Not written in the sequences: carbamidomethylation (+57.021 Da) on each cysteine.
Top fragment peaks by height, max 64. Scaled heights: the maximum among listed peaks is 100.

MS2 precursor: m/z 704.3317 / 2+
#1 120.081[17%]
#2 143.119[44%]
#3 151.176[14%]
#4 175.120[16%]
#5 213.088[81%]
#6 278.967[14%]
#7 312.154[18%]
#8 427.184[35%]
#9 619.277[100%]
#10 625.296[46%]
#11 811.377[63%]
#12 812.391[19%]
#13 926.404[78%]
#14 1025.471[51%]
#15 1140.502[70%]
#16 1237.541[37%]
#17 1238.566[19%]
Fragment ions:
175.120,y1
625.296,y5
811.377,y6
926.404,y7
1025.471,y8
1140.502,y9
1237.541,y10
619.277,y10^2+
143.119,a2
213.088,int(PD)
312.154,int(PDV)
427.184,int(PDVD)
Top hit: GIPDVDWDTAYR
Match probability: 0.99
Theoretical neutral mass: 1406.6466 Da
Precursor mass error: +1.6 ppm
Intensity explained: 89%
Source protein: DNA, SC113 (AO090120000058, Q2U6X3)
Position in protein: 461-472
Species: Aspergillus oryzae
Residues the ladder does not order: G1-I2, D8-Y11

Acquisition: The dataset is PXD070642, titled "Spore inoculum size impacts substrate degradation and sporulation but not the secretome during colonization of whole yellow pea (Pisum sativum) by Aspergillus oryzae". The study's record names Lathyrus oleraceus and Aspergillus oryzae RIB40. Sample details: material: aqueous extract of colonized pea; time: 7 days; medium: whole yellow pea (solid-state fermentation). Protein cleavage by trypsin. Data were collected on Orbitrap Exploris 480.